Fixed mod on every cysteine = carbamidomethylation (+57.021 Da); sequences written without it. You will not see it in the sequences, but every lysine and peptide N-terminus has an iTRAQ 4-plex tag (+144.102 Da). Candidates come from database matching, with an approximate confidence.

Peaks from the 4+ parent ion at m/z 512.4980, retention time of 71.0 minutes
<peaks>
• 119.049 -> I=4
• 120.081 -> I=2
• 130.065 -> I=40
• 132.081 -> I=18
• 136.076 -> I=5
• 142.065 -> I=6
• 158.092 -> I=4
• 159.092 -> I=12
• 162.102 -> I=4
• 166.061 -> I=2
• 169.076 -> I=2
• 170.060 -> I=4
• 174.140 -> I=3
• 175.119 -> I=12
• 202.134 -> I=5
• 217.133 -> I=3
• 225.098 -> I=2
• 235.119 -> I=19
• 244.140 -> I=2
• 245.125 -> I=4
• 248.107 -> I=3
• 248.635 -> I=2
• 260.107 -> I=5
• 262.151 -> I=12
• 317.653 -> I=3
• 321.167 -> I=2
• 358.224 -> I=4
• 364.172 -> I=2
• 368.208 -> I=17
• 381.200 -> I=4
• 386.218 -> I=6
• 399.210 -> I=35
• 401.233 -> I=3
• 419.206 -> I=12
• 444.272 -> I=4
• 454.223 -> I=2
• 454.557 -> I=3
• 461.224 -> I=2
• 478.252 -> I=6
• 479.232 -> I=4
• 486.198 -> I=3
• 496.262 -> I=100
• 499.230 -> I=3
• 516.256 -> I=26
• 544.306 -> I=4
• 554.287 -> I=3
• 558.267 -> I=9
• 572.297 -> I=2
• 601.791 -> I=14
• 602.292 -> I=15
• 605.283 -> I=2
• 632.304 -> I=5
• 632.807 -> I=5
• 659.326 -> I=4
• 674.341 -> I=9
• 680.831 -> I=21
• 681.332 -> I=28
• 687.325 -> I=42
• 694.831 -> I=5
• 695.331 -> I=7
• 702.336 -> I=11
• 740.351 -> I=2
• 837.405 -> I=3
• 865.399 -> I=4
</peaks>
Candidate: GPSWDPFRDWYPHSR, 99%
Molecular formula: C93[13C]3H127N26[15N]O24 | Calculated monoisotopic mass: 2045.9618 Da | Precursor error: +0.5 ppm | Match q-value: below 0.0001 | Protein: Heat shock protein beta-1 (HSPB1, P04792) | Position in protein: 13-27 | Organism: Homo sapiens | Precursor neutral mass: 2045.963 Da
Ion assignments:
  120.081 imm F
  136.076 imm Y
  158.092 y1-NH3
  159.092 imm W
  175.119 y1
  202.134 b1
  225.098 int HS
  235.119 int PH
  244.140 y2-H2O
  245.125 y2-NH3
  248.635 y4^2
  262.151 y2
  358.224 a3
  368.208 b3-H2O
  381.200 y3-H2O
  386.218 b3
  399.210 y3
  401.233 int PFR
  419.206 int FRD
  454.223 y10^3
  454.557 y10^3 isotope
  478.252 y4-H2O
  479.232 y4-NH3
  486.198 int PSWD
  496.262 y4
  516.256 int DPFR
  554.287 b4-H2O
  572.297 b4
  601.791 b9^2
  602.292 b9^2 isotope
  605.283 int FRDW
  632.304 y9^2
  632.807 y9^2 isotope
  659.326 y5
  680.831 y10^2
  681.332 y10^2 isotope
  687.325 b5
  694.831 b10^2
  695.331 b10^2 isotope
  702.336 int PFRDW
  865.399 int PFRDWY

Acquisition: Sampled organism(s): Homo sapiens. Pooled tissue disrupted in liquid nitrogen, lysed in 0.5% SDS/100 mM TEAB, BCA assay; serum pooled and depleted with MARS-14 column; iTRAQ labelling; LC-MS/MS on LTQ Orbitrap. Experimental condition: material: brain vessel tissue; groups in itraq mix: control and three intracranial aneurysm subgroups (pooled). Enzyme used for proteolysis: trypsin. The measurements used LTQ Orbitrap as the mass spectrometer and HCD for fragmentation.